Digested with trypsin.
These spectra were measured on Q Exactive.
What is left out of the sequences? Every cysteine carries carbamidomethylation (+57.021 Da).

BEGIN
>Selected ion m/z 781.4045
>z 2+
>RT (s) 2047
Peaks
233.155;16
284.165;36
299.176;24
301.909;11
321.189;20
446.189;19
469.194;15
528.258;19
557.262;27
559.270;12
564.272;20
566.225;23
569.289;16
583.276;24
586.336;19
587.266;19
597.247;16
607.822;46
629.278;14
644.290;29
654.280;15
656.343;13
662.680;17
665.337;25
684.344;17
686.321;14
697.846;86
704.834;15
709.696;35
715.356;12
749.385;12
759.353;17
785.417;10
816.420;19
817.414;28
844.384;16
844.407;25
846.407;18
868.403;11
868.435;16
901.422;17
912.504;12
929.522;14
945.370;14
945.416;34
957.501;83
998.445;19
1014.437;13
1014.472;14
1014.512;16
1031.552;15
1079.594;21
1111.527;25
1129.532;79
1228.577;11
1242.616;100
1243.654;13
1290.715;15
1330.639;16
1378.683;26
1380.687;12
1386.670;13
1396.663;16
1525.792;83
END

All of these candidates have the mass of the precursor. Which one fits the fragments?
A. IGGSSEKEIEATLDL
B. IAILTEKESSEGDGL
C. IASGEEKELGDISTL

IASGEEKELGDISTL (C).

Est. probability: 0.99
Matched peaks: 559.270 (a6), 587.266 (b6), 665.337 (b13²⁺), 715.356 (b7), 844.407 (b8), 957.501 (b9), 1014.512 (b10), 1111.527 (b11-H2O), 1129.532 (b11), 1242.616 (b12)